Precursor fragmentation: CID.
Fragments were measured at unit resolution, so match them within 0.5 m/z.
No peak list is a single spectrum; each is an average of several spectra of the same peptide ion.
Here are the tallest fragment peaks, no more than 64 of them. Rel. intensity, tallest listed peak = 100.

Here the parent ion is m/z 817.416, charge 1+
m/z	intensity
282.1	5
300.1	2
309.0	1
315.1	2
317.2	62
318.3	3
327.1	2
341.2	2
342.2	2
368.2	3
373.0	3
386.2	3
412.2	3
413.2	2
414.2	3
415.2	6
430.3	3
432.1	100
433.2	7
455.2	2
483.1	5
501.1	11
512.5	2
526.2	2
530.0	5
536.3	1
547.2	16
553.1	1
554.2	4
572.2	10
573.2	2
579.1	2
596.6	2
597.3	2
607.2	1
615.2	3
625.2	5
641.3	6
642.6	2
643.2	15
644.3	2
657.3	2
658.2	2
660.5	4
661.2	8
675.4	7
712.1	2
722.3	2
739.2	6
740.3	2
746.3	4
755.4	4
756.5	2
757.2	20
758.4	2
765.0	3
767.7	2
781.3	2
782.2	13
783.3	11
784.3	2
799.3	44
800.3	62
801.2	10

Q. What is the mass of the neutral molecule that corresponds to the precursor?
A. Evaluating 1 × (m/z − 1.00728) gives 816.409 Da.

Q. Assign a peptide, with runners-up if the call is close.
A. AAKDDAAR [very strong]

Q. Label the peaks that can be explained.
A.
- y3, 317.2
- y4, 432.1
- y5, 547.2
- b5, 501.1
- b6, 572.2
- b7, 643.2
- b6-H2O, 554.2
- b7-H2O, 625.2
- p-H2O, 799.3
- p-NH3, 800.3
- y4 M+1, 433.2
- b6 M+1, 573.2
- b7 M+1, 644.3

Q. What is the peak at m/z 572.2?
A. The signal at m/z 572.2 corresponds to b6, namely the first 6 residues (AAKDDA), charge 1+.

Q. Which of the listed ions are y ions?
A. y3, y4 and y5.

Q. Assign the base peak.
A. Identity of m/z 432.1: y4 - the last 4 residues (DAAR), charge 1+.

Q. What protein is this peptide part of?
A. Major outer membrane lipoprotein Lpp (lpp, P69776), residues 57 to 64.